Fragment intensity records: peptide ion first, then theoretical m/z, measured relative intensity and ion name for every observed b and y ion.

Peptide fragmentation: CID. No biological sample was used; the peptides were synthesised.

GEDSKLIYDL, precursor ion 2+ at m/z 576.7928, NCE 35
Mz 187.071 Int 6.0 = b2
Mz 247.129 Int 21.0 = y2
Mz 302.098 Int 3.0 = b3
Mz 389.130 Int 4.0 = b4
Mz 410.192 Int 54.0 = y3
Mz 453.732 Int 2.0 = b8 2+
Mz 511.245 Int 42.0 = b9 2+
Mz 517.225 Int 9.0 = b5
Mz 523.276 Int 10.0 = y4
Mz 548.282 Int 1.0 = y9 2+
Mz 630.309 Int 12.0 = b6
Mz 636.360 Int 10.0 = y5
Mz 743.393 Int 100.0 = b7
Mz 764.455 Int 4.0 = y6
Mz 851.487 Int 6.0 = y7
Mz 906.457 Int 45.0 = b8
Mz 966.514 Int 21.0 = y8
Mz 1021.484 Int 23.0 = b9

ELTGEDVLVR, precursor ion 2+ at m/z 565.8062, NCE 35
Mz 175.119 Int 17.1 = y1
Mz 243.134 Int 15.8 = b2
Mz 274.187 Int 60.5 = y2
Mz 344.182 Int 5.3 = b3
Mz 387.271 Int 100.0 = y3
Mz 401.203 Int 3.9 = b4
Mz 444.743 Int 93.4 = y8 2+
Mz 486.340 Int 25.0 = y4
Mz 501.285 Int 3.9 = y9 2+
Mz 530.246 Int 9.2 = b5
Mz 601.367 Int 98.7 = y5
Mz 645.273 Int 2.6 = b6
Mz 730.409 Int 17.1 = y6
Mz 744.341 Int 6.6 = b7
Mz 787.431 Int 51.3 = y7
Mz 857.425 Int 7.9 = b8
Mz 888.479 Int 76.3 = y8
Mz 956.494 Int 7.9 = b9

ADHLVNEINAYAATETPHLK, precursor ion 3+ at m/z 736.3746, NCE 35
Mz 260.197 Int 3.4 = y2
Mz 268.645 Int 3.4 = b5 2+
Mz 324.130 Int 8.6 = b3
Mz 325.666 Int 3.4 = b6 2+
Mz 397.256 Int 5.2 = y3
Mz 413.227 Int 3.4 = y7 2+
Mz 437.214 Int 15.5 = b4
Mz 446.730 Int 3.4 = b8 2+
Mz 448.745 Int 10.3 = y8 2+
Mz 484.264 Int 12.1 = y9 2+
Mz 494.309 Int 62.1 = y4
Mz 503.751 Int 12.1 = b9 2+
Mz 536.283 Int 15.5 = b5
Mz 539.270 Int 36.2 = b10 2+
Mz 565.796 Int 10.3 = y10 2+
Mz 595.356 Int 41.4 = y5
Mz 601.314 Int 8.6 = y11 2+
Mz 620.801 Int 31.0 = b11 2+
Mz 650.326 Int 12.1 = b6
Mz 656.320 Int 34.5 = b12 2+
Mz 658.336 Int 10.3 = y12 2+
Mz 691.839 Int 17.2 = b13 2+
Mz 714.878 Int 12.1 = y13 2+
Mz 724.399 Int 100.0 = y6
Mz 742.362 Int 3.4 = b14 2+
Mz 779.368 Int 20.7 = b7
Mz 806.884 Int 3.4 = b15 2+
Mz 825.446 Int 77.6 = y7
Mz 836.420 Int 31.0 = y15 2+
Mz 857.408 Int 22.4 = b16 2+
Mz 885.955 Int 68.9 = y16 2+
Mz 892.452 Int 15.5 = b8
Mz 896.484 Int 84.5 = y8
Mz 942.497 Int 36.2 = y17 2+
Mz 967.521 Int 67.2 = y9
Mz 974.463 Int 10.3 = b18 2+
Mz 1006.495 Int 8.6 = b9
Mz 1011.026 Int 1.7 = y18 2+
Mz 1031.005 Int 39.6 = b19 2+
Mz 1077.532 Int 36.2 = b10
Mz 1130.584 Int 19.0 = y10
Mz 1201.621 Int 6.9 = y11
Mz 1240.596 Int 10.3 = b11
Mz 1311.633 Int 6.9 = b12
Mz 1315.664 Int 5.2 = y12
Mz 1382.670 Int 3.4 = b13

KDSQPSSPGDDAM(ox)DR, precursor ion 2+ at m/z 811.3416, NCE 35
Mz 244.129 Int 3.2 = b2
Mz 442.709 Int 16.1 = b9 2+
Mz 459.220 Int 9.7 = b4
Mz 508.218 Int 32.3 = y4
Mz 582.235 Int 9.7 = y11 2+
Mz 623.245 Int 38.7 = y5
Mz 643.305 Int 6.5 = b6
Mz 730.337 Int 29.0 = b7
Mz 738.272 Int 3.2 = y6
Mz 795.294 Int 3.2 = y7
Mz 892.346 Int 61.3 = y8
Mz 979.379 Int 16.1 = y9
Mz 999.438 Int 38.7 = b10
Mz 1066.411 Int 9.7 = y10
Mz 1114.465 Int 35.5 = b11
Mz 1163.463 Int 100.0 = y11
Mz 1378.554 Int 12.9 = y13
Mz 1447.564 Int 12.9 = b14
Mz 1493.581 Int 6.5 = y14